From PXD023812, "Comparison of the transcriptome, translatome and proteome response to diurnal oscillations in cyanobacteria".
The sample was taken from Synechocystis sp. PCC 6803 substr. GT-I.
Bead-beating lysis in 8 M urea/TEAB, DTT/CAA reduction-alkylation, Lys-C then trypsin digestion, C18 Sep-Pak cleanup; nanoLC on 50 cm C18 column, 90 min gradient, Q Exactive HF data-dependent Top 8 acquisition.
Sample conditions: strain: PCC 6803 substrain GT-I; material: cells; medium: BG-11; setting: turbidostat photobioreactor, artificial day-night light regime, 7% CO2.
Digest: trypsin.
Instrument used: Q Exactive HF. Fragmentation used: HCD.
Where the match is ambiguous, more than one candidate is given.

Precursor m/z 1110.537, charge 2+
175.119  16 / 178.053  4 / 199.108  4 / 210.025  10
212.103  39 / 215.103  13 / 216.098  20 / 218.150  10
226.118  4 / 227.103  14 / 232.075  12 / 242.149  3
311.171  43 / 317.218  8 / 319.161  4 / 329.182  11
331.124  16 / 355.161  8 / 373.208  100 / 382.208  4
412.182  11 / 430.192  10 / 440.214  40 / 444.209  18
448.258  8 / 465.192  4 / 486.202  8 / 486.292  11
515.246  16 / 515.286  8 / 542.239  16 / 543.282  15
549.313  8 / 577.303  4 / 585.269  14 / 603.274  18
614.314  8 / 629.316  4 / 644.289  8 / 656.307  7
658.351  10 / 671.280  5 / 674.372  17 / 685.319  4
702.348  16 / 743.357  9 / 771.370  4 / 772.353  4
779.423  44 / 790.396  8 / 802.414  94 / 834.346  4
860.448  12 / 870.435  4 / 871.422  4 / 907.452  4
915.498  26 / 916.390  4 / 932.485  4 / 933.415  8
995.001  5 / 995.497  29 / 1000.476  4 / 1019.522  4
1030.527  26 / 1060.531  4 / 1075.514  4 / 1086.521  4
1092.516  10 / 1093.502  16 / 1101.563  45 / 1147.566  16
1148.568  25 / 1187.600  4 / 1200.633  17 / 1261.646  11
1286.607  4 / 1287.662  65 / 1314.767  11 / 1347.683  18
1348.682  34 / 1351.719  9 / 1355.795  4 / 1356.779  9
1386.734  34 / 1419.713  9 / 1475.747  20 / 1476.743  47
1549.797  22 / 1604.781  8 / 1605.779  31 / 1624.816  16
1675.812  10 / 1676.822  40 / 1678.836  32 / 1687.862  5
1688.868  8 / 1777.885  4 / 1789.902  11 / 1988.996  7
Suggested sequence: AC[+57.0215]PNVEYVSVADIPQEMVAK
Match confidence: 99%
PTMs: carbamidomethylation on C2
Formula: C96H154N24O32S2
Cleavages seen: 14 of 19
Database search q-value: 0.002
From protein: Elongation factor Ts (tsf, P74070)
Protein's organism: Synechocystis sp.
Order not fixed by the main ion series: A1-C2, P3-V5, P14-Q15, A19-K20
Fragment ions: 218.150 y2 | 317.218 y3 | 448.258 y4 | 577.303 y5 | 802.414 y7 | 915.498 y8 | 1030.527 y9 | 1101.563 y10 | 1200.633 y11 | 1287.662 y12 | 1386.734 y13 | 1549.797 y14 | 1678.836 y15 | 1988.996 y18 | 995.001 y18++ | 232.075 b2 | 542.239 b5 | 671.280 b6 | 834.346 b7 | 933.415 b8 | 916.390 b8-NH3 | 311.171 int(PNV) | 355.161 int(PQE) | 440.214 int(PNVE) | 486.202 int(PQEM) | 585.269 int(PQEMV) | 603.274 int(PNVEY) | 656.307 int(PQEMVA) | 702.348 int(PNVEYV)